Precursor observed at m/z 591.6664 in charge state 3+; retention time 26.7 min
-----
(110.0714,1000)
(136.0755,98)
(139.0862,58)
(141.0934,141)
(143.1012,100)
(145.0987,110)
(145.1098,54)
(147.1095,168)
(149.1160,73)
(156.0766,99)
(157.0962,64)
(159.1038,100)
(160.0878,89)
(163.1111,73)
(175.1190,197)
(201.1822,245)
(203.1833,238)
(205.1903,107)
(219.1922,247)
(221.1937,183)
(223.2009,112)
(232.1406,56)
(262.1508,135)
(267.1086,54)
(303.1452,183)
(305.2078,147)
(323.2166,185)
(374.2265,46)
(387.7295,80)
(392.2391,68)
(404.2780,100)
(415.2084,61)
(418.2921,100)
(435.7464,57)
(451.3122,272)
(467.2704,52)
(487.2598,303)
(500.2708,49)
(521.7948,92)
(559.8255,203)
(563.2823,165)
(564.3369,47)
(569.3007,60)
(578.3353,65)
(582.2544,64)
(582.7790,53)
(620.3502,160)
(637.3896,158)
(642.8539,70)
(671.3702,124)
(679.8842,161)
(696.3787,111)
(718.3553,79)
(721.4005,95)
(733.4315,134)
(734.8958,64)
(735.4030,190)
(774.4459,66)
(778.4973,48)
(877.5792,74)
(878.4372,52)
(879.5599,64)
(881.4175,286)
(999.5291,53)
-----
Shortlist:
* [+304.2054]-SVEIHEHWK[+304.2054] (confidence 0.99)
Modified residues: an iTRAQ 8-plex tag on the N-terminus and an iTRAQ 8-plex tag on K9 | Elemental formula: C67[13C]14H125N21[15N]2O21 | Precursor error: -3.2 ppm | Bonds covered: 7 of 8 | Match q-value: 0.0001 | From protein: N(4)-(beta-N-acetylglucosaminyl)-L-asparaginase (C7M84_012199, A0A423UA10) | Location: 155-163 | Taxon: Penaeus vannamei | Neutral mass: 1771.977 Da | Cleavage: one end was not made by the enzyme | Residues whose order the peaks leave open: V2-E3
Peak assignments:
-----
(110.0714,1000) "Imm-H"
(136.0755,98) "?"
(139.0862,58) "?"
(141.0934,141) "?"
(143.1012,100) "?"
(145.0987,110) "?"
(145.1098,54) "?"
(147.1095,168) "?"
(149.1160,73) "?"
(156.0766,99) "?"
(157.0962,64) "?"
(159.1038,100) "?"
(160.0878,89) "?"
(163.1111,73) "?"
(175.1190,197) "?"
(201.1822,245) "?"
(203.1833,238) "?"
(205.1903,107) "?"
(219.1922,247) "?"
(221.1937,183) "?"
(223.2009,112) "?"
(232.1406,56) "?"
(262.1508,135) "?"
(267.1086,54) "?"
(303.1452,183) "?"
(305.2078,147) "cleaved tag"
(323.2166,185) "?"
(374.2265,46) "?"
(387.7295,80) "y3^2+"
(392.2391,68) "b1"
(404.2780,100) "?"
(415.2084,61) "?"
(418.2921,100) "?"
(435.7464,57) "b5^2+"
(451.3122,272) "y1"
(467.2704,52) "?"
(487.2598,303) "?"
(500.2708,49) "b6^2+"
(521.7948,92) "?"
(559.8255,203) "?"
(563.2823,165) "?"
(564.3369,47) "?"
(569.3007,60) "?"
(578.3353,65) "?"
(582.2544,64) "?"
(582.7790,53) "?"
(620.3502,160) "b3"
(637.3896,158) "y2"
(642.8539,70) "?"
(671.3702,124) "?"
(679.8842,161) "?"
(696.3787,111) "?"
(718.3553,79) "?"
(721.4005,95) "?"
(733.4315,134) "b4"
(734.8958,64) "?"
(735.4030,190) "?"
(774.4459,66) "y3"
(778.4973,48) "?"
(877.5792,74) "?"
(878.4372,52) "?"
(879.5599,64) "?"
(881.4175,286) "?"
(999.5291,53) "b6"
-----

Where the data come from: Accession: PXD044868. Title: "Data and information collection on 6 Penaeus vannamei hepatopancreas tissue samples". Organism of origin: Penaeus vannamei. Sample details: material: hepatopancreas; treatment: white spot syndrome virus infection; time: 12 h post infection. The enzyme used for digestion was trypsin. Measured on Q Exactive HF.